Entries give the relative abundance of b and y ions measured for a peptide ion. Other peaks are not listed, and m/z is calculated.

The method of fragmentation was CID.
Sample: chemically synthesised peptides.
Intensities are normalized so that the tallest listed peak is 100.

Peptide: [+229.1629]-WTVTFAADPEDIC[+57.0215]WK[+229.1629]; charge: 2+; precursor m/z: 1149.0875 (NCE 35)
376.2757 3 y1
416.2495 3 b1
517.2972 4 b2
562.3550 4 y2
616.3656 7 b3
717.4133 8 b4
722.3857 8 y3
835.4698 19 y4
864.4817 11 b5
935.5188 20 b6
950.4967 8 y5
1006.5559 16 b7
1079.5393 1 y6
1121.5829 88 b8
1176.5920 100 y7
1291.6190 13 y8
1347.6782 2 b10
1362.6561 13 y9
1433.6932 12 y10
1462.7052 11 b11
1575.7892 2 b12
1580.7616 8 y11
1681.8093 8 y12
1735.8199 2 b13
1780.8777 3 y13
1881.9254 4 y14

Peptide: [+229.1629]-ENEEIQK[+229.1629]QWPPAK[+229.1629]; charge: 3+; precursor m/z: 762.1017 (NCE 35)
376.2757 10 y1
544.3656 15 y3
602.2983 5 b3
641.4184 100 y4
656.9107 5 y7²⁺
665.3744 20 b7²⁺
720.9400 10 y8²⁺
729.4036 100 b8²⁺
777.4821 5 y9²⁺
822.4433 65 b9²⁺
827.4977 15 y5
870.9697 10 b10²⁺
955.0146 5 b12²⁺
955.5563 5 y6
963.5461 5 y12²⁺

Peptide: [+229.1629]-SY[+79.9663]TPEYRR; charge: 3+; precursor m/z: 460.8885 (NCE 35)
166.1137 4 y2²⁺
175.1190 17 y1
247.6453 100 y3²⁺
312.1666 5 y4²⁺
317.2022 6 b1
331.2201 7 y2
360.6930 33 y5²⁺
411.2169 3 y6²⁺
494.2834 6 y3
532.7317 3 y7²⁺
560.2319 10 b2
603.7733 45 b7²⁺
623.3260 1 y4
661.2796 33 b3
720.3787 3 y5
887.3749 34 b5
1050.4382 3 b6

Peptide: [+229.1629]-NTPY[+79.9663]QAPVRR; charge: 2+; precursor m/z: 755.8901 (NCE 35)
331.2201 2 y2
344.2131 57 b1
363.7221 3 y6²⁺
445.2608 71 b2
485.2369 2 y7²⁺
527.3412 21 y4
533.7633 7 y8²⁺
542.3136 12 b3
584.2872 6 y9²⁺
598.3784 22 y5
668.8342 93 b9²⁺
726.4370 85 y6
785.3433 7 b4
913.4018 17 b5
969.4666 19 y7
984.4389 35 b6
1066.5194 100 y8
1081.4917 1 b7
1167.5670 35 y9
1180.5601 14 b8
1336.6613 63 b9

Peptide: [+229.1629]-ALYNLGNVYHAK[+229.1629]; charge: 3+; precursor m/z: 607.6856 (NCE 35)
188.6415 2 y1²⁺
292.6895 34 y3²⁺
301.2073 12 b1
374.2212 20 y4²⁺
376.2757 60 y1
414.2914 9 b2
423.7554 8 y5²⁺
447.3128 100 y2
480.7769 7 y6²⁺
509.2876 7 y7²⁺
565.8296 6 y8²⁺
577.3547 32 b3
584.3718 91 y3
622.8511 8 y9²⁺
687.8720 54 b10²⁺
691.3976 43 b4
704.3828 6 y10²⁺
723.3906 33 b11²⁺
747.4351 66 y4
760.9248 8 y11²⁺
804.4817 12 b5
846.5035 11 y5
861.5032 14 b6
960.5464 3 y6
975.5461 31 b7
1017.5679 5 y7
1074.6145 22 b8
1237.6779 23 b9

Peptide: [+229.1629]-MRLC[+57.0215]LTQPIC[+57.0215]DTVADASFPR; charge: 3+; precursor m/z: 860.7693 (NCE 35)
259.1595 1 b2²⁺
272.1717 5 y2
346.6718 3 y6²⁺
361.2107 2 b1
395.7169 2 b4²⁺
419.2401 4 y3
431.7245 1 y8²⁺
452.2589 2 b5²⁺
502.7828 6 b6²⁺
506.2722 6 y4
517.3118 3 b2
566.8121 41 b7²⁺
577.3093 82 y5
615.3384 33 b8²⁺
619.7772 2 y11²⁺
630.3959 4 b3
671.8805 31 b9²⁺
676.3192 3 y12²⁺
692.3362 20 y6
724.8456 22 y13²⁺
751.8958 21 b10²⁺
763.3734 48 y7
788.8749 6 y14²⁺
790.4265 7 b4
809.4092 100 b11²⁺
839.3987 62 y15²⁺
862.4418 2 y8
895.9407 7 y16²⁺
903.5106 6 b5
909.4673 20 b13²⁺
944.9858 11 b14²⁺
963.4894 38 y9
975.9561 4 y17²⁺
1002.4993 97 b15²⁺
1004.5583 20 b6
1032.4980 3 y18²⁺
1038.0179 7 b16²⁺
1078.5164 24 y10
1081.5339 11 b17²⁺
1110.5486 8 y19²⁺
1132.6168 51 b7
1155.0681 5 b18²⁺
1203.5945 13 b19²⁺
1238.5470 40 y11
1342.7537 5 b9
1351.6311 4 y12
1448.6838 20 y13